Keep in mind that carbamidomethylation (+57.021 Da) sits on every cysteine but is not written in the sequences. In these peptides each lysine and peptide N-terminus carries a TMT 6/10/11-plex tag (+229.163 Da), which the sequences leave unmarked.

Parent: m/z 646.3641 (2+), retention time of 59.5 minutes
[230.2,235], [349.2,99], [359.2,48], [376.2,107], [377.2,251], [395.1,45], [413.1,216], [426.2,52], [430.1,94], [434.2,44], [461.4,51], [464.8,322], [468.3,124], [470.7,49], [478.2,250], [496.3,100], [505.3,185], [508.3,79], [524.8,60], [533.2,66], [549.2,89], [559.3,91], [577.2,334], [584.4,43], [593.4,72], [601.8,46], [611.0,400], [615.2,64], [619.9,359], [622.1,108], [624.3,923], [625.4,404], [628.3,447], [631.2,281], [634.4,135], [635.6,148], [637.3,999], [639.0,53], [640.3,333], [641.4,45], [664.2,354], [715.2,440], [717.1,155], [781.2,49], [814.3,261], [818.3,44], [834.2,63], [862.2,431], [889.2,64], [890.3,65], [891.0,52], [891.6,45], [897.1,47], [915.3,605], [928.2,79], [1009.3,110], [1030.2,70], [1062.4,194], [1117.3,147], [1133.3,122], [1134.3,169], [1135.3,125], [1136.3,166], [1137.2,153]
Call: FTVSPTPASR (confidence 0.99)
Molecular formula: C55[13C]4H95N14[15N]O17 | Calculated monoisotopic mass: 1290.7135 Da | Precursor mass error: +0.1 ppm | Cleavages seen: 7 of 9 | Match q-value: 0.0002 | Protein match: Serine/threonine-protein kinase LMTK1 (Aatk, Q80YE4) | Position in protein: 1328-1337 | Neutral mass: 1290.714 Da
Annotated peaks:
637.3,precursor-18(2+)
915.3,y9
628.3,y6
715.2,y7
862.2,b6
664.2,b4
577.2,b3
814.3,y8
377.2,b1
478.2,b2
413.1,y4-17
1117.3,b9
349.2,a1
430.1,y4
559.3,b3-18
549.2,a3
1030.2,b8

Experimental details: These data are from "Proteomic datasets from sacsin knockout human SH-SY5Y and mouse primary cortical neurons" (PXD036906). This one is from Mus musculus. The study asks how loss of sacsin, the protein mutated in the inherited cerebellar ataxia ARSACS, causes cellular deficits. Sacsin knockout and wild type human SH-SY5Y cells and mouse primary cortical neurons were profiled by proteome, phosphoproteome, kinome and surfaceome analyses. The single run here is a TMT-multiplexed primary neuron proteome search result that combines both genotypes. enzyme=trypsin. Fragmentation was carried out by CID. Fragments were measured at unit resolution, so match them within 0.5 m/z.